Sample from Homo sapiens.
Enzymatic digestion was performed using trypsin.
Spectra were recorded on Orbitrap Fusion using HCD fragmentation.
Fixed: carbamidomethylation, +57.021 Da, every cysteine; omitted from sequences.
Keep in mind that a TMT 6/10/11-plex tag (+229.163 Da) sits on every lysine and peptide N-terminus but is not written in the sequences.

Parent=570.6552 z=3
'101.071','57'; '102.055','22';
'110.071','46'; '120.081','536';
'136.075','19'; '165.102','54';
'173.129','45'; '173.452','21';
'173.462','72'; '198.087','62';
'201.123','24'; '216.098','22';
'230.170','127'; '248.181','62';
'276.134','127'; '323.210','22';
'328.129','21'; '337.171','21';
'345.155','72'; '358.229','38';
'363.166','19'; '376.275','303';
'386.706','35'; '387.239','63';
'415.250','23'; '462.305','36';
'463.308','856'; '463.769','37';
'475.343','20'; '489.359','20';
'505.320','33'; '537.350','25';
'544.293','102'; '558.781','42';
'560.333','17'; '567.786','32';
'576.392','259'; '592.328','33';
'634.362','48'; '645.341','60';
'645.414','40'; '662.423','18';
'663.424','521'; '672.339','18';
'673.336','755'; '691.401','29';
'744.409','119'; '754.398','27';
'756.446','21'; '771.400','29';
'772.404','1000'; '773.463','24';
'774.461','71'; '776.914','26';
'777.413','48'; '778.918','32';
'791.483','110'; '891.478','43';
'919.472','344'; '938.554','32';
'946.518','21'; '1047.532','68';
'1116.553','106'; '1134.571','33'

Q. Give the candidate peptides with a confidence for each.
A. QGEEVFQSLSK
Reliability: confident

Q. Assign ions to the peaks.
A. y1 376.275, y2 463.308, y3 576.392, y4 663.424, y5 791.483, y6 938.554, b1 358.229, b2 415.250, b3 544.293, b4 673.336, b5 772.404, b6 919.472, b7 1047.532, b8 1134.571, y4-18 645.414, y4-18^2 323.210, y5-17 774.461, y5-18^2 387.239, b5-18 754.398, b8-18 1116.553, a4 645.341, a5 744.409, a6 891.478, internal SL-28 173.129, internal QS-18 198.087, internal SL 201.123, internal QS 216.098, internal FQ 276.134, internal FQS-18 345.155, internal FQS 363.166, imm. Q 101.071, imm. E 102.055, imm. F 120.081, tag ion 230.170

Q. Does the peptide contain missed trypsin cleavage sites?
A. No missed sites.

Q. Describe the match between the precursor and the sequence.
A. theoretical_mz=570.6540; error=+2.1 ppm.

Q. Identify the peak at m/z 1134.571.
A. It is b8 at m/z 1134.571: the first 8 residues (QGEEVFQS), charge 1+.